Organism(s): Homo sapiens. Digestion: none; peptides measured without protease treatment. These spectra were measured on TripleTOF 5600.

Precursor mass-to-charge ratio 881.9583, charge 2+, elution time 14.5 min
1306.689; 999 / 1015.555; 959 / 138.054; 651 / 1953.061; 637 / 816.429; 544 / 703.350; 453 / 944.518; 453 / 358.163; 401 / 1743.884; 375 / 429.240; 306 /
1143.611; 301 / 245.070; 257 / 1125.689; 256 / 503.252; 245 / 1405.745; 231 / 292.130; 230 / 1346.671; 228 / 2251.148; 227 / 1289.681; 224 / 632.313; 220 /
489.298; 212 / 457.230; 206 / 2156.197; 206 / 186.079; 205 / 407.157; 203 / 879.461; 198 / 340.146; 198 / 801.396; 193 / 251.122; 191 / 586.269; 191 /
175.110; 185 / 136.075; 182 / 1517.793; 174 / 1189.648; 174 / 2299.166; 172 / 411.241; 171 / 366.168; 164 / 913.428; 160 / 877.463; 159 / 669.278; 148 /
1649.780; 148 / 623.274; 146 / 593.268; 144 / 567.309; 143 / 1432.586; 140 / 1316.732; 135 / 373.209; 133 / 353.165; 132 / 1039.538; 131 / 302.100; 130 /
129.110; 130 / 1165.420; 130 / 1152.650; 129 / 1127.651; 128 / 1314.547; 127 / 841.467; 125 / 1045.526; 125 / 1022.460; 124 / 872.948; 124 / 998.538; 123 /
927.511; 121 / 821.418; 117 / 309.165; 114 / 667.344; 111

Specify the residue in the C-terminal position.
Arginine [R].

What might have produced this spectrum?
EDLVYQAKLAEQAER (near certain, 99%)

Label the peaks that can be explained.
ion	m/z
imm. Y	136.075
b2	245.070
int. YQ	292.130
b3-18	340.146
b3	358.163
a4	429.240
b4	457.230
y4	503.252
y5	632.313
y6	703.350
b7-18	801.396
y7	816.429
precursor-18^2	872.948
y8-17	927.511
y8	944.518
y9-17	998.538
y9	1015.555
y10	1143.611
y11-17	1289.681
y11	1306.689
y12	1405.745

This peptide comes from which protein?
14-3-3 protein epsilon (YWHAE, P62258), residues 5 to 19.